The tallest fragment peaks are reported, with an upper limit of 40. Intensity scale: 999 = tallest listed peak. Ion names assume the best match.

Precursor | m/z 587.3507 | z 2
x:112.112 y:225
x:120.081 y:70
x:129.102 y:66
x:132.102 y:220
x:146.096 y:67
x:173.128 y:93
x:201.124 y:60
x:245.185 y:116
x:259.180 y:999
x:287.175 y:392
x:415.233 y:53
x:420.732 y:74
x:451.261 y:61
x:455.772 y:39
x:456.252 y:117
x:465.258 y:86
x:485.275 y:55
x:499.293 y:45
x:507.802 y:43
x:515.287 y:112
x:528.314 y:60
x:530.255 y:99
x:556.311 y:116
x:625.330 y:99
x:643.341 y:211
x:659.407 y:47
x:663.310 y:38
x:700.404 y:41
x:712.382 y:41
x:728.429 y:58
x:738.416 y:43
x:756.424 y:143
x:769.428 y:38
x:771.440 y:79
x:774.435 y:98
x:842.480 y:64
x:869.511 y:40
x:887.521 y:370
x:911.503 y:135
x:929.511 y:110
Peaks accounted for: {"a2": 259.180, "b2": 287.175, "y9": 887.521, "y1": 132.102, "y8-H2O": 756.424, "b9-H2O": 911.503, "b9-H2O²⁺": 456.252, "y2": 245.185, "b4": 515.287, "b9": 929.511, "y8": 774.435, "int SL-CO": 173.128, "b9²⁺": 465.258, "b7": 771.440, "imm F": 120.081, "a1": 146.096, "b8": 842.480, "int SL": 201.124, "y7": 659.407, "b6": 700.404, "y9-H2O": 869.511}
Peptide call: (+26.02)-FLLDKGAASLL (75%)
Precursor neutral mass: 1172.687 Da

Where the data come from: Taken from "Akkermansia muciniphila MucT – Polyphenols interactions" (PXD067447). The sample was prepared from Akkermansia muciniphila ATCC BAA-835. Cleavage enzyme: trypsin. Mass spectrometer: Orbitrap Exploris 480. Fragmentation method: HCD.